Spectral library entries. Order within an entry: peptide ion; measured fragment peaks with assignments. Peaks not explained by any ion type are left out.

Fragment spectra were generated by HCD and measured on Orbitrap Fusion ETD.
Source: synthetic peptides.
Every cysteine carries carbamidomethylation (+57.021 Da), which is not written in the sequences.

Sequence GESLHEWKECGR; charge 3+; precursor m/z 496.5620
102.055 9 imm E
110.071 26 imm H
159.077 32 a2
173.128 11 int(SL-CO)
187.071 27 b2
201.123 5 int(SL)
232.141 5 y2
251.150 6 int(LH)
256.092 8 b3-H2O
258.145 5 int(KE)
267.108 18 int(HE)
274.102 9 b3
325.156 8 y5 2+
338.182 11 int(SLH)
392.170 15 y3
418.198 15 y6 2+
434.540 22 y10 3+
467.224 11 int(ESLH)
473.712 12 y7-H2O 2+
482.719 8 y7 2+
490.557 11 parent-H2O 3+
490.897 7 parent-H2O 3+ 13C
521.212 40 y4
551.247 79 y8 2+
607.791 18 y9 2+
642.302 12 y10-H2O 2+
649.310 17 y5
651.306 100 y10 2+
653.293 13 b6
835.384 23 y6
964.428 17 y7
ID confidence: 99%

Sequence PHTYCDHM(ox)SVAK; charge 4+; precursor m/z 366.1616
110.071 54 imm H
129.102 36 y1-H2O
130.086 24 y1-NH3
133.043 12 imm C(cam)
136.076 54 imm Y
147.113 28 y1
200.139 3 y2-H2O
207.123 3 a2
218.149 29 y2
221.103 2 int(HT-H2O)
225.097 6 int(DH-CO)
235.118 100 b2
239.113 10 int(HT)
253.092 10 int(DH)
258.143 2 int(SVA)
312.677 7 y6-CH4SO 2+
318.157 6 b3-H2O
336.166 13 b3
344.676 6 y6 2+
370.191 9 y7-CH4SO 2+
402.186 3 y7 2+
404.251 7 y4
413.124 3 int(CDH)
447.171 3 b7-H2O 2+
450.204 11 y8-CH4SO 2+
456.177 8 b7 2+
482.209 8 y8 2+
487.285 9 y5-CH4SO
774.290 3 b6
ID confidence: 99%